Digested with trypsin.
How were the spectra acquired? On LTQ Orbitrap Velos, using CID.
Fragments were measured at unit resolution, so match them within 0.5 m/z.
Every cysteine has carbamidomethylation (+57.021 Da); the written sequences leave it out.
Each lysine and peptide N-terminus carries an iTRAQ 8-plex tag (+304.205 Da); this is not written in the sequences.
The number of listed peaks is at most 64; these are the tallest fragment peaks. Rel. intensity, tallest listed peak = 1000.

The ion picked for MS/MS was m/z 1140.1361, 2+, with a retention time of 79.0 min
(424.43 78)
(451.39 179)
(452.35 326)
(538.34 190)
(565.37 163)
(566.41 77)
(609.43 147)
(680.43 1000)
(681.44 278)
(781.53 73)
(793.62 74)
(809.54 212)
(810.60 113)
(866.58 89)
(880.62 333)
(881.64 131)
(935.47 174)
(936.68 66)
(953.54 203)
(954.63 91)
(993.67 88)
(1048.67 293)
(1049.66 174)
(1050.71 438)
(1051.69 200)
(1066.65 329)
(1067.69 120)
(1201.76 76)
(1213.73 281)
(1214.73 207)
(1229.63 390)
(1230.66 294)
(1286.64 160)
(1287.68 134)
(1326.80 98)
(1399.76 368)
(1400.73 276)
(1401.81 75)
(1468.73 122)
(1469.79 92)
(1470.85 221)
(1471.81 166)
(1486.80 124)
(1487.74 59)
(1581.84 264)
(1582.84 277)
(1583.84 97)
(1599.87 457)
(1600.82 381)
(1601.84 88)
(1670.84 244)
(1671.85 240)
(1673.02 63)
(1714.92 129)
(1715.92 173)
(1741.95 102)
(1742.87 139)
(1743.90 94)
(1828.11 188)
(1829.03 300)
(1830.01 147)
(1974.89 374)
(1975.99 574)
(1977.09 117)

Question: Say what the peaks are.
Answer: 451.39 [y(1)], 538.34 [y(2)], 609.43 [y(3)], 793.62 [y(5)], 880.62 [y(6)], 993.67 [y(7)], 1050.71 [y(8)], 1213.73 [y(9)], 1326.80 [y(10)], 1470.85 [y(12)], 1599.87 [y(13)], 1714.92 [y(14)], 1828.11 [y(15)], 452.35 [b(1)], 565.37 [b(2)], 809.54 [b(4)], 866.58 [b(5)], 953.54 [b(6)], 1066.65 [b(7)], 1229.63 [b(8)], 1286.64 [b(9)], 1399.76 [b(10)], 1486.80 [b(11)], 1670.84 [b(13)], 1741.95 [b(14)], 1829.03 [b(15)], 935.47 [b(6)-H2O], 1048.67 [b(7)-H2O], 1468.73 [b(11)-H2O], 1581.84 [b(12)-H2O], 424.43 [a(1)], 781.53 [a(4)], 1201.76 [a(8)], 680.43 [y(4) or b(3)], 566.41 [b(2) iso1], 810.60 [b(4) iso1], 881.64 [y(6) iso1], 954.63 [b(6) iso1], 1049.66 [b(7)-H2O iso1], 1051.69 [y(8) iso1], 1067.69 [b(7) iso1], 1214.73 [y(9) iso1], 1230.66 [b(8) iso1], 1287.68 [b(9) iso1], 1400.73 [b(10) iso1], 1469.79 [b(11)-H2O iso1], 1471.81 [y(12) iso1], 1487.74 [b(11) iso1], 1582.84 [b(12)-H2O iso1], 1600.82 [y(13) iso1], 1671.85 [b(13) iso1], 1830.01 [b(15) iso1]

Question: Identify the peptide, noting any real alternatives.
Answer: FLDEGSLYGLSIAASK [99%]

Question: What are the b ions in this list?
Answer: b1, b2, b4, b5, b6, b7, b8, b9, b10, b11, b13, b14 and b15.